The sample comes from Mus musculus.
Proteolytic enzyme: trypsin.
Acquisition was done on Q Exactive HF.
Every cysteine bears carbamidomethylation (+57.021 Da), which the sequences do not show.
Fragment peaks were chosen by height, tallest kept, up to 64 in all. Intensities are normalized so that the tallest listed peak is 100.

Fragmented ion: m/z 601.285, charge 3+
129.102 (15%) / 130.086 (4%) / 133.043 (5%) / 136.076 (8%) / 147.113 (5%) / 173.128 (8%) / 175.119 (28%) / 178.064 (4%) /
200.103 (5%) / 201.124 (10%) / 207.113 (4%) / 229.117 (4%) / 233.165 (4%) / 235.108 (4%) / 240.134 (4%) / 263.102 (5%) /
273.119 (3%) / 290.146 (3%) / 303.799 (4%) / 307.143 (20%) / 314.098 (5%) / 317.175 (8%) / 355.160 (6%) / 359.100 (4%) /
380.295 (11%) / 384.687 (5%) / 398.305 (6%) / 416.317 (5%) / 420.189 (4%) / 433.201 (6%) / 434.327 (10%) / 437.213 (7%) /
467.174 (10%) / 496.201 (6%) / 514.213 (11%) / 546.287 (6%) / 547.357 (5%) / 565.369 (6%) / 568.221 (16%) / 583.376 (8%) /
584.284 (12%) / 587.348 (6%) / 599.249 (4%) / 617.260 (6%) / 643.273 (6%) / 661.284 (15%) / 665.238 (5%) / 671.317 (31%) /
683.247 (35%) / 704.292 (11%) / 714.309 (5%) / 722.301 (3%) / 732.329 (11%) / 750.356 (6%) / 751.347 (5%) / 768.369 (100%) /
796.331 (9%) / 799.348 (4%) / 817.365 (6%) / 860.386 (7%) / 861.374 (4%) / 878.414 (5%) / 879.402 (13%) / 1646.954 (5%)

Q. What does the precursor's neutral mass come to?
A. Mass (neutral) 1800.833 Da, computed as (m/z − 1.00728) × 3.

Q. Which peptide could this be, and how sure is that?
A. EKDFDSLAQPSFFDR - confident

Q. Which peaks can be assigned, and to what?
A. int SL-CO = 173.128, y1 = 175.119, int AQ = 200.103, int SL = 201.124, int SF-CO = 207.113, int SF = 235.108, b2-H2O = 240.134, int DF = 263.102, y2-NH3 = 273.119, y2 = 290.146, b3-H2O = 355.160, y6++ = 384.687, y3-NH3 = 420.189, y3 = 437.213, y4 = 584.284, b5-H2O = 617.260, y5 = 671.317, b6-H2O = 704.292, b6 = 722.301, y6-H2O = 750.356, y6-NH3 = 751.347, y6 = 768.369, y7-H2O = 878.414, y7-NH3 = 879.402

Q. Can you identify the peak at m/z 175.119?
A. That's y1 at m/z 175.119, in other words the last residue (R), charge 1+.